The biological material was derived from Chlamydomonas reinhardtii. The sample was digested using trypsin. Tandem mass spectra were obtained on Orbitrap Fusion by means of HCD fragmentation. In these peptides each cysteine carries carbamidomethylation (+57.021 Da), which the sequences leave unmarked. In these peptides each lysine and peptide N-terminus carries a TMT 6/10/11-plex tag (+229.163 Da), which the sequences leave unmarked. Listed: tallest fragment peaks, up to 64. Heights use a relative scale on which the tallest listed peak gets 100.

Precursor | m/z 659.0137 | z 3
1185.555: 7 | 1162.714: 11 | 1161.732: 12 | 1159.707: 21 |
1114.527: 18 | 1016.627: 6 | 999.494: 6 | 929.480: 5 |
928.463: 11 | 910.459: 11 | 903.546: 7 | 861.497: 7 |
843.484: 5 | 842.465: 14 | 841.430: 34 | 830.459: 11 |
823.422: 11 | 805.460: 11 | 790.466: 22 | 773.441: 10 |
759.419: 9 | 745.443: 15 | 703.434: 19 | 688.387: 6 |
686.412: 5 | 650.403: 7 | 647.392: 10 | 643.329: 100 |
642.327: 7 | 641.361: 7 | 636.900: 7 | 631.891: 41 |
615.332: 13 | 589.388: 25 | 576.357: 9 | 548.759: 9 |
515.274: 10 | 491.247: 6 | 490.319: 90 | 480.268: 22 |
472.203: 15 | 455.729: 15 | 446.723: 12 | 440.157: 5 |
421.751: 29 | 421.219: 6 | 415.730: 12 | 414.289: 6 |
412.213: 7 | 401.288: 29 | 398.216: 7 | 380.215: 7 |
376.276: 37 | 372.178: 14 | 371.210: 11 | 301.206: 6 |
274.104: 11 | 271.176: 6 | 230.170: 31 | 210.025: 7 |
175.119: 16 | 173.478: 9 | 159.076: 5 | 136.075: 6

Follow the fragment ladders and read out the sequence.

The precursor, m/z 659.0137 with charge state 3+, has neutral mass 1974.019 Da.

y-ion ladder, read starting at the C-terminus, from H2O plus a proton (19.018):
y1 376.276: +357.258 = K(+229.16)
y2 490.319: +114.043 = N
y3 589.388: +99.069 = V
y4 703.434: +114.046 = N
y5 790.466: +87.032 = S
y6 861.497: +71.031 = A
From the last y ion up to MH+: 1113.53 = a gap (residues unknown)

We read the b series from the N-terminus, starting from a proton (1.007):
b2 480.268: +479.261 = a gap consistent with S + Y, after taking off the terminal +229.16
b3 643.329: +163.061 = Y
b5 841.430: +198.101 = a gap consistent with P + T
b6 928.463: +87.033 = S
b7 999.494: +71.031 = A
b8 1114.527: +115.033 = D
b9 1185.555: +71.028 = A

Together the steps give (479.261 Da)Y(198.101 Da)SADASNVNK, with each open stretch written as its mass.

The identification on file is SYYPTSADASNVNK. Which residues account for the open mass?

(+229.16)-SY weighs 479.258, for the gap of 479.261.
PT weighs 198.100, for the gap of 198.101.
Whole peptide: calculated 1974.010 Da, measured 1974.019.

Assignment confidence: 99%
Peak annotations: y1 at 376.28 | y2 at 490.32 | y3 at 589.39 | y4 at 703.43 | y5 at 790.47 | y6 at 861.50 | b2 at 480.27 | b3 at 643.33 | b5 at 841.43 | b6 at 928.46 | b7 at 999.49 | b8 at 1114.53 | b9 at 1185.56 | y5-NH3 at 773.44 | y6-H2O at 843.48 | b5-H2O at 823.42 | b6-H2O at 910.46 | a3 at 615.33 | int(SA) at 159.08 | int(SAD) at 274.10 | int(PTSAD) at 472.20 | Imm-Y at 136.08 | tag ion at 230.17